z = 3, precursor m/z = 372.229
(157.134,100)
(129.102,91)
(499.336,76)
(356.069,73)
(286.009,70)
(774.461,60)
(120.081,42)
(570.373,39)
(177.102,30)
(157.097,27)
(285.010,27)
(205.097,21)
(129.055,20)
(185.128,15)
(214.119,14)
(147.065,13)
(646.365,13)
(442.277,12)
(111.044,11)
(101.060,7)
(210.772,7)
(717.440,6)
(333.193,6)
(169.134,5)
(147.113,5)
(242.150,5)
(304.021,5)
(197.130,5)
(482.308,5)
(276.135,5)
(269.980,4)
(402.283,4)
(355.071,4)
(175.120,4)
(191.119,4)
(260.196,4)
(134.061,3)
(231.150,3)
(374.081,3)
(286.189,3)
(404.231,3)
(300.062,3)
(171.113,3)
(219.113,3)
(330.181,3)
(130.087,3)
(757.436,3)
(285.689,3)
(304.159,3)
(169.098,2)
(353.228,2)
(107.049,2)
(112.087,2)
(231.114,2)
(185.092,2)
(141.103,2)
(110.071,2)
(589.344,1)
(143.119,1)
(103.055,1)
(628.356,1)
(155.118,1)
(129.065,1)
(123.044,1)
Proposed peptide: ALGVGFAPVRK
P(correct): 99%
Modifications: none; Intensity explained: 65%; Bond coverage: 8 of 10; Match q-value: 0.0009; Protein's organism: Bacillus subtilis; Cleavage: one end was not made by the enzyme
Annotated peaks: 112.087 (imm(R-NH3)) | 120.081 (imm(F)) | 129.102 (y1-H2O) | 130.087 (y1-NH3) | 141.103 (internal AP-CO) | 143.119 (internal LG-CO) | 147.113 (y1) | 157.097 (internal GV) | 157.134 (a2) | 169.098 (internal AP) | 169.134 (internal PV-CO) | 171.113 (internal LG) | 177.102 (internal GF-CO) | 185.128 (b2) | 191.119 (internal FA-CO) | 197.130 (internal PV) | 205.097 (internal GF) | 214.119 (internal GVG) | 219.113 (internal FA) | 242.150 (b3) | 276.135 (internal GFA) | 285.689 (y5²⁺) | 286.189 (y2-NH3) | 353.228 (internal PVR) | 402.283 (y3) | 482.308 (y4-NH3) | 499.336 (y4) | 570.373 (y5) | 717.440 (y6) | 757.436 (y7-NH3) | 774.461 (y7)

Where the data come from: Derived from Bacillus subtilis subsp. subtilis str. 168. Experimental condition: strain: 168. Enzymatic digestion was performed using trypsin. The data come from Q Exactive.